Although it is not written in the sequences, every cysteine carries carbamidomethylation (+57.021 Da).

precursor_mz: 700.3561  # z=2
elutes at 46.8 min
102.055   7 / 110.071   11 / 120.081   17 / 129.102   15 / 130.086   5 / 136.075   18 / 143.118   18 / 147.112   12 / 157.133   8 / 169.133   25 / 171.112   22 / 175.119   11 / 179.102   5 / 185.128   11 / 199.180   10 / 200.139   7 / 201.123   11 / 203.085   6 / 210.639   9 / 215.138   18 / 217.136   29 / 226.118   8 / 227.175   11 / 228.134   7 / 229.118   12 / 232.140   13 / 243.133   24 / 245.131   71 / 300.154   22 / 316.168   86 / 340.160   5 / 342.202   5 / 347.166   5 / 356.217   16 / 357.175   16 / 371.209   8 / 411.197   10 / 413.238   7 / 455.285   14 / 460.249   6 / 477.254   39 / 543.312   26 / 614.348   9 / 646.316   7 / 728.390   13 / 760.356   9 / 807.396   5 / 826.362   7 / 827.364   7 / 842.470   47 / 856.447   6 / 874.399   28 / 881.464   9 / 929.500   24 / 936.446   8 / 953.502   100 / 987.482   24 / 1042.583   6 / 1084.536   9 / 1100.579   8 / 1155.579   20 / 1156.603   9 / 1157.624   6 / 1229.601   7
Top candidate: LMAMPQNAPDALK, confident, 99%
Monoisotopic mass: 1398.6999 Da | Precursor mass error: -1.6 ppm | Bond coverage: 8 of 12 | From protein: Ubiquinone biosynthesis protein (LOC116289855, A0A6P8HIZ5) | Residues: 173-185 | Observed mass: 1398.698 Da
Fragment assignments: 953.502: y9; 316.168: b3; 245.131: b2; 477.254: y9^2; 217.136: a2; 543.312: y5; 300.154: internal DAL; 1155.579: y11; 129.102: y1-H2O; 728.390: y7; 147.112: y1; 185.128: internal AL; 411.197: internal PQNA; 614.348: y6; 1084.536: y10; 226.118: internal PQ; 157.133: internal AL-CO; 936.446: b9-H2O; 203.085: internal MA; 856.447: y8; 340.160: internal PQN; 130.086: y1-NH3

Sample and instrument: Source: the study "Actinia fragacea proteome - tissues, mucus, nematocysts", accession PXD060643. Sample: Actinia fragacea. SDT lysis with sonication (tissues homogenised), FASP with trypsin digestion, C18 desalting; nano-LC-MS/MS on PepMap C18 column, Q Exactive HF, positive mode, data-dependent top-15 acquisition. Recorded for this sample: material: nematocysts; extract: SDT buffer protein extract, trypsin digest. The protease used was trypsin. Instrument: Q Exactive HF.